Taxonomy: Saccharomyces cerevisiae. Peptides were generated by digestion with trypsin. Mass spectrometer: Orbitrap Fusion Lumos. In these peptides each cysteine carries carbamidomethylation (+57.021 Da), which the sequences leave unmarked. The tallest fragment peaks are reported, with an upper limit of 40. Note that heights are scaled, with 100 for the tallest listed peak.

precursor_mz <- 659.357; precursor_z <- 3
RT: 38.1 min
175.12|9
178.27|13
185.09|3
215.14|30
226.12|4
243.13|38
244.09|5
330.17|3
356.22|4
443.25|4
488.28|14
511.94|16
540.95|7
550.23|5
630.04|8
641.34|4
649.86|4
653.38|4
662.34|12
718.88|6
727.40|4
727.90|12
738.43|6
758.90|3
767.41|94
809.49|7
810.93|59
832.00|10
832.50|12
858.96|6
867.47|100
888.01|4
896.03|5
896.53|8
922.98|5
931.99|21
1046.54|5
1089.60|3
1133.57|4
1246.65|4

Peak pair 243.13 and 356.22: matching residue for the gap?
The difference is 113.09, which corresponds to leucine or isoleucine (L/I), residue mass 113.08.

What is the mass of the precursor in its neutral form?
Subtract 1.00728 from the m/z and multiply the result by 3: 1975.049 Da.

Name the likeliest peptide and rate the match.
LELSPIAQERHVDEAIR
Reliability: 99%

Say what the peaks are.
867.47 is y15^2+; 767.41 is y13^2+; 810.93 is y14^2+; 243.13 is b2; 215.14 is a2; 931.99 is y16^2+; 488.28 is y4; 662.34 is y11^2+; 175.12 is y1; 540.95 is y14^3+; 858.96 is y15-17^2+; 718.88 is y12^2+; 922.98 is y16-18^2+; 356.22 is b3; 443.25 is b4; 758.90 is y13-17^2+; 185.09 is internal SP; 330.17 is internal ELS